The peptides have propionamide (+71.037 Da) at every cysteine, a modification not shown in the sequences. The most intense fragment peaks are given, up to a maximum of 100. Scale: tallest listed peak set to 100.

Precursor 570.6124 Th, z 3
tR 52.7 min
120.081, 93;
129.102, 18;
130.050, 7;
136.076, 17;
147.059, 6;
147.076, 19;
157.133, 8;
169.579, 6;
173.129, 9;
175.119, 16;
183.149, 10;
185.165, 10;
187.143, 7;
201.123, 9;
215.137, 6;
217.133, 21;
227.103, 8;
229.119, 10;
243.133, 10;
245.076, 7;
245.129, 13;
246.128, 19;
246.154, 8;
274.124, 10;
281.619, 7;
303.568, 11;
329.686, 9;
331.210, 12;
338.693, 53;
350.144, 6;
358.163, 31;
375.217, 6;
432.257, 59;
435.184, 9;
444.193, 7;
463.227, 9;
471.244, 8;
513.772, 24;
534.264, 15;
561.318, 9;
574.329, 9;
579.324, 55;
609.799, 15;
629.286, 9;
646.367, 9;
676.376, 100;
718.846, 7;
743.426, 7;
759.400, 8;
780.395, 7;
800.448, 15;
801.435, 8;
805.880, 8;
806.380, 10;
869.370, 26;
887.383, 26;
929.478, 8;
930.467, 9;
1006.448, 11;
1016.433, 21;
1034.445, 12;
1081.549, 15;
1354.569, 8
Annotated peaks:
imm F 120.081
int(TV-CO) 173.129
y1 175.119
int(TV) 201.123
int(FP-CO) 217.133
int(FP) 245.129
a2 246.128
b2 274.124
y6-H2O^2 329.686
y3 331.210
y6^2 338.693
y4 432.257
b9-H2O^2 435.184
b9^2 444.193
y5-H2O 561.318
y5 579.324
y12^2 609.799
b5 629.286
y6 676.376
y14^2 718.846
y15^2 805.880
y15^2 13C 806.380
b9-H2O 869.370
b9 887.383
b10-H2O 1016.433
b10 1034.445
y11 1081.549
Ranked matches: {"VCFAHGGGSFPFTVGR": 0.99}
Modified residues: only the fixed ones
Formula: C78H112N22O20S
Theoretical neutral mass: 1708.8144 Da
Error: +0.6 ppm
Share of listed intensity explained: 64%
Bond coverage: 10 of 15
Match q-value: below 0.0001
Measured neutral mass: 1708.815 Da
Order taken from the database: F3-A4, G6-S9, V14-G15

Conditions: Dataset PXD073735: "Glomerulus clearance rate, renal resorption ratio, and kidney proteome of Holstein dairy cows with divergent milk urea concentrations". The sample under study is from Bos taurus. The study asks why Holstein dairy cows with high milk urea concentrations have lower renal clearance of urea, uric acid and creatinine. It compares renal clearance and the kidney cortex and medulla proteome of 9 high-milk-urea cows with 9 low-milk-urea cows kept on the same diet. Recorded for this sample: strain: German Holstein; material: kidney cortex and medulla; medium: total mixed ration, 15% crude protein. Digest: trypsin. What were the spectra measured on? Q Exactive HF.